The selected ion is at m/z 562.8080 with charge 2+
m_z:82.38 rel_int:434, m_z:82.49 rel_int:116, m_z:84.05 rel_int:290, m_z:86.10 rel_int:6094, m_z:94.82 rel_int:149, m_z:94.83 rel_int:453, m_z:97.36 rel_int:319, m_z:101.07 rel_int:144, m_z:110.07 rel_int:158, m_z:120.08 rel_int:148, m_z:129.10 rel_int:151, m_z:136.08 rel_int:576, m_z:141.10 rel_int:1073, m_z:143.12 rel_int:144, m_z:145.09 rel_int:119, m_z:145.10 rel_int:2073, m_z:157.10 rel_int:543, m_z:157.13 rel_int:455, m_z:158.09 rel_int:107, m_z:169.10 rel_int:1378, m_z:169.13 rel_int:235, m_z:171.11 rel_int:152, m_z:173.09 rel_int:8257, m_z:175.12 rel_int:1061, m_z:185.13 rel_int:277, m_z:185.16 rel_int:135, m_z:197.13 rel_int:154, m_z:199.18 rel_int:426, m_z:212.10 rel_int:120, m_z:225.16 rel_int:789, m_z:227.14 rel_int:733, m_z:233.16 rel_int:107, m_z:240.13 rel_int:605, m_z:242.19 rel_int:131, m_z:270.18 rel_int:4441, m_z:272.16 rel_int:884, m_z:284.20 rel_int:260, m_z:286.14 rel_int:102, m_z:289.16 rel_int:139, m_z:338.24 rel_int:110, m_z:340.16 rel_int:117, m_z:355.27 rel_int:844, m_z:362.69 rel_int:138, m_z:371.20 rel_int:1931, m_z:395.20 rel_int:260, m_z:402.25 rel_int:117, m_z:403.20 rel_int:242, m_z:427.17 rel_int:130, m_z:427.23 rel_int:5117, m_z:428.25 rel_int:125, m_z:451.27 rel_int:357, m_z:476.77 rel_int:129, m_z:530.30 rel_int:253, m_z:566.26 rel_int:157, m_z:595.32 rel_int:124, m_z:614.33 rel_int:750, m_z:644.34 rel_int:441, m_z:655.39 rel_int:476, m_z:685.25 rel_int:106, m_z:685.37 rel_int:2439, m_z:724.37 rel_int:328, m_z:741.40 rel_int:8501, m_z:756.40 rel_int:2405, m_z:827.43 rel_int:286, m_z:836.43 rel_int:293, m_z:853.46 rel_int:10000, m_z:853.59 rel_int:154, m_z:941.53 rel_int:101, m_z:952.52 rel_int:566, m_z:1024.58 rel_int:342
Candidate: TAVPAAYYIR
Certainty: favoured, 80%
Other possibilities: TAVPAAYYLR - outside chance, 20%
I/L variants: identical fragment masses.
Measured neutral mass: 1123.601 Da
Annotation, taking the likeliest candidate: 86.10 Imm-L/I | 136.08 Imm-Y | 141.10 internal-PA-CO | 143.12 internal-AV-CO | 145.10 a2 | 158.09 y1-NH3 | 169.10 internal-PA | 169.13 internal-VP-CO | 171.11 internal-AV | 173.09 b2 | 175.12 y1 | 197.13 internal-VP | 240.13 internal-PAA | 272.16 b3 | 403.20 internal-PAAY | 427.23 y7++ | 451.27 y3 | 476.77 y8++ | 566.26 internal-PAAYY | 614.33 y4 | 685.37 y5 | 756.40 y6 | 836.43 y7-NH3 | 853.46 y7 | 952.52 y8
Probable co-eluting peptide: VGLLPNQINR, 2+, precursor 562.33. Ions: 157.10 b2 | 270.18 b3 | 289.16 y2 | 402.25 y3 | 530.30 y4 | 644.34 y5 | 741.40 y6

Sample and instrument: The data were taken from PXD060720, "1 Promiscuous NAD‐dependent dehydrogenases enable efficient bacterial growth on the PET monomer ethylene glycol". Species: Paracoccus denitrificans SD1. Experimental condition: material: cells. Protease: trypsin. Fragment spectra were generated by HCD and measured on Orbitrap Exploris 480.